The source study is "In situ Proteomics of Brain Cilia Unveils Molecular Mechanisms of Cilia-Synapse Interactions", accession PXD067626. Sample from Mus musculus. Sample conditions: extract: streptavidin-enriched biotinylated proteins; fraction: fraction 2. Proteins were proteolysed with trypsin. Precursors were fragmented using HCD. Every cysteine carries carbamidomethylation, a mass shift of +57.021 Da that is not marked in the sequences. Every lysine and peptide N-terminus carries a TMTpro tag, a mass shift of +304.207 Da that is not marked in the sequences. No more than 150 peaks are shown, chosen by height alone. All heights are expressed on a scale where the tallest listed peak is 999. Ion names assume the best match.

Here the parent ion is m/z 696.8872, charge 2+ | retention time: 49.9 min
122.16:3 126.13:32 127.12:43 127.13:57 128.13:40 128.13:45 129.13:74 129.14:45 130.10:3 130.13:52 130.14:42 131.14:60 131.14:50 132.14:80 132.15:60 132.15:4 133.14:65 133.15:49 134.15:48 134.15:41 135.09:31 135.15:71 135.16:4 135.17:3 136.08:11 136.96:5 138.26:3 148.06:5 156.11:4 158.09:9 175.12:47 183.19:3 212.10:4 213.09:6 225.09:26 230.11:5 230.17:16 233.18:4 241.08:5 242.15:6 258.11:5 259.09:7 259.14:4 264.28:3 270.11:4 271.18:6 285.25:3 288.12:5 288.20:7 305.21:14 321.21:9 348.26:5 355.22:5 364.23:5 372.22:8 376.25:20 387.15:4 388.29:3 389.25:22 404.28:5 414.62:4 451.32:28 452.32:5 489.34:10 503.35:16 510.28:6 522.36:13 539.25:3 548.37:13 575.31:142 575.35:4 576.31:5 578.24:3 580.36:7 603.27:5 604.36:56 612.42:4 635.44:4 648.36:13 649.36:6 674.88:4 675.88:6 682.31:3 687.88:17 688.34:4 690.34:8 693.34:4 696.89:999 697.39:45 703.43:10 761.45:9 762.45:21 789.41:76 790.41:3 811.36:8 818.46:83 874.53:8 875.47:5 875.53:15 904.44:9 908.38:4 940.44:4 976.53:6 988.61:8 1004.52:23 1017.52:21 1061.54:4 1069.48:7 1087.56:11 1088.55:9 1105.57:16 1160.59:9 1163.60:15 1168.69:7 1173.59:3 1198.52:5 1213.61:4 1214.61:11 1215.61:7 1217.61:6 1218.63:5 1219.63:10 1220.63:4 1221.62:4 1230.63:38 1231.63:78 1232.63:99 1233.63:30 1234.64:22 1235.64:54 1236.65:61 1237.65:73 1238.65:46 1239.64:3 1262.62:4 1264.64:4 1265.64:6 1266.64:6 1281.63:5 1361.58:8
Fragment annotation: 175.12 y1 +R, 288.20 y2 +L, 389.25 y3 +T, 575.31 y5 +GE, 690.34 y6 +D, 789.41 y7 +V, 904.44 y8 +D, 1017.52 y9 +L, 376.25 b1 +A, 489.34 b2 +L, 604.36 b3 +D, 703.43 b4 +V, 818.46 b5 +D, 875.47 b6 +G, 1004.52 b7 +E, 1105.57 b8 +T, 158.09 y1-NH3, 271.18 y2-NH3, 372.22 y3-NH3, 1087.56 b8-H2O, 348.26 a1, 976.53 a7, 687.88 p-H2O++, 696.89 p++, 270.11 internal-GET-H2O, 288.12 internal-GET, 387.15 internal-DVDG, 305.21 tag ion, 126.13 reporter, 127.12 reporter, 127.13 reporter, 128.13 reporter, 128.13 reporter, 129.13 reporter, 129.14 reporter, 130.13 reporter, 130.14 reporter, 131.14 reporter, 131.14 reporter, 132.14 reporter, 132.15 reporter, 132.15 reporter, 133.14 reporter, 133.15 reporter, 134.15 reporter, 134.15 reporter, 135.15 reporter, 135.16 reporter, 576.31 y5 iso1, 697.39 p++ iso1, 790.41 y7 iso1, 1088.55 b8-H2O iso1
Assignment: ALDVDGETLR (0.99)
Modified residues: only the fixed ones | Molecular formula: C53[13C]7H102N14[15N]2O21 | Calculated monoisotopic mass: 1391.7581 Da | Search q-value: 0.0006 | Protein match: Intercellular adhesion molecule 5 (Icam5, Q60625) | Protein positions: 386-395 | Observed mass: 1391.760 Da